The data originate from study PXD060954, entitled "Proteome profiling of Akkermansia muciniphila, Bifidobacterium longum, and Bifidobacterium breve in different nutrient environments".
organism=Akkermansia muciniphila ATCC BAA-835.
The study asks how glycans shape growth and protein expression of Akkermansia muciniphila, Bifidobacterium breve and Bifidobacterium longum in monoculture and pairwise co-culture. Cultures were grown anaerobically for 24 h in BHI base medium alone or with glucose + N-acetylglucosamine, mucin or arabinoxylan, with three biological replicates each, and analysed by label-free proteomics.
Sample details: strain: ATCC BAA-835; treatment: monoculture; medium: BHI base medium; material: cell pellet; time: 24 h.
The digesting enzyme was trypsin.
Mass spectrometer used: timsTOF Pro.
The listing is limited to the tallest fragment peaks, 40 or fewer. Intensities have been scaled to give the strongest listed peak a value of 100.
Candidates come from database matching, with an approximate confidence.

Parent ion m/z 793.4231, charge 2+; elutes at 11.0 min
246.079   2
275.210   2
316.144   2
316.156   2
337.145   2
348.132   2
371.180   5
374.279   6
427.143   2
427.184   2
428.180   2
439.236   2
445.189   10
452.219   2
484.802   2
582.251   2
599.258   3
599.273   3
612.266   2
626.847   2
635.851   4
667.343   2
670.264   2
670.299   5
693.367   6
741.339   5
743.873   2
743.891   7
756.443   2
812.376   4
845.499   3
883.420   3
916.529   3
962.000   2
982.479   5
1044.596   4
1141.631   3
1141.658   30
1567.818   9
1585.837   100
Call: VTDEPGAAAAVETVKK (secure)
Chemical formula: C68H116N18O25 | Mass error: -2.7 ppm | Matched intensity: 80% | Bonds covered: 13 of 15 | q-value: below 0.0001 | Neutral mass: 1584.832 Da | Residues whose order the peaks leave open: E12-T13
Fragment ions:
- y2, 275.210
- b3, 316.156
- y3, 374.279
- b4-H2O, 427.184
- b4, 445.189
- b6, 599.273
- y13-H2O 2+, 626.847
- y13 2+, 635.851
- b7, 670.299
- y14 2+, 693.367
- b8, 741.339
- y15 2+, 743.891
- b9, 812.376
- y8, 845.499
- b10, 883.420
- y9, 916.529
- b11, 982.479
- y11, 1044.596
- y12, 1141.658
- precursor, 1585.837